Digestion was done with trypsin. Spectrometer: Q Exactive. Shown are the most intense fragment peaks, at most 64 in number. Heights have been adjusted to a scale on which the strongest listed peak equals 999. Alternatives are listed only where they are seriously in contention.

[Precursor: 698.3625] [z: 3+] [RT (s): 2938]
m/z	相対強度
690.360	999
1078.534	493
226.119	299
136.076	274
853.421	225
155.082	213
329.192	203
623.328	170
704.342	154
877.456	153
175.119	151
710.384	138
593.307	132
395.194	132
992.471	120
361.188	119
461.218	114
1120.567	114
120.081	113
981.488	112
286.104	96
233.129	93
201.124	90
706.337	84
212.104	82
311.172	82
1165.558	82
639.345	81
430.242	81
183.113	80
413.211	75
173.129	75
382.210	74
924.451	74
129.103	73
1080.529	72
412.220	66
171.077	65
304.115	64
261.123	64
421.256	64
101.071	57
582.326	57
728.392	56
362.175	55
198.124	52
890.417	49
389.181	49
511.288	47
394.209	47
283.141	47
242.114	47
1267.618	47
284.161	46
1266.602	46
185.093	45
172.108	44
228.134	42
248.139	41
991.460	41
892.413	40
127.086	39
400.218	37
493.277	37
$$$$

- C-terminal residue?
  Residue: arginine (R).

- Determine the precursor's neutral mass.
  A neutral mass of 2092.066 Da follows from (m/z − 1.00728) × 3.

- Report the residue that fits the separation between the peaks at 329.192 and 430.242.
  The two peaks differ by 101.050; this matches threonine (T), residue mass 101.048.

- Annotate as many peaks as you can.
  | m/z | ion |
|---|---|
| 101.071 | a1+ |
| 127.086 | internal PG-CO |
| 136.076 | Imm-Y |
| 155.082 | internal PG |
| 173.129 | internal TV-CO |
| 175.119 | y1+ |
| 183.113 | internal TV-H2O |
| 185.093 | internal SP |
| 201.124 | internal TV |
| 212.104 | b2-H2O+ |
| 226.119 | internal PGA |
| 228.134 | internal VAG |
| 233.129 | internal YP-CO |
| 242.114 | internal SPG |
| 261.123 | internal YP |
| 311.172 | b3-H2O+ |
| 329.192 | y3+ |
| 389.181 | internal PGAY |
| 412.220 | b4-H2O+ |
| 413.211 | b4-NH3+ |
| 430.242 | y4+ |
| 511.288 | b5-H2O+ |
| 582.326 | b6-H2O+ |
| 593.307 | y5+ |
| 639.345 | b7-H2O+ |
| 690.360 | y6+ |
| 710.384 | b8-H2O+ |
| 728.392 | b8+ |
| 853.421 | y7+ |
| 924.451 | y8+ |
| 981.488 | y9+ |
| 1078.534 | y10+ |
| 1165.558 | y11+ |
| 1266.602 | y12+ |

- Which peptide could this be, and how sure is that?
  QTVTVAGAVTSPGAYPYTPGR
Estimated confidence: 99%

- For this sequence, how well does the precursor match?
  m/z calculated: 698.3602. Resulting error: +3.2 ppm.

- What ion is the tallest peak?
  The ion at m/z 690.360 is y6+, corresponding to the last 6 residues (PYTPGR), charge 1+.